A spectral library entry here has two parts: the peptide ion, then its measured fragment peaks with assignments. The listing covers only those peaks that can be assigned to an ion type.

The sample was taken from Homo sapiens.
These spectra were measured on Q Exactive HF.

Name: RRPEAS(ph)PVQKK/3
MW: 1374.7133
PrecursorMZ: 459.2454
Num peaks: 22
101.072 4 Imm-Q
112.087 11 Imm-R-NH3
129.102 100 y1-H2O
130.087 28 y1-NH3
147.113 32 y1
257.197 5 y2-H2O
270.156 8 b4^2
275.208 6 y2
296.183 3 b2-NH3
305.675 4 b5^2
313.209 4 b2
325.188 4 internal PVQ
340.185 37 b6-H3PO4^2
383.202 5 internal RPE
388.712 6 b7-H3PO4^2
426.587 20 parent-H3PO4^3
426.922 22 parent-H3PO4^3 M+1
438.246 11 b8-H3PO4^2
502.274 21 b9-H3PO4^2
566.324 17 b10-H3PO4^2
599.389 7 y5
679.364 6 b6-H3PO4
How sure: 99%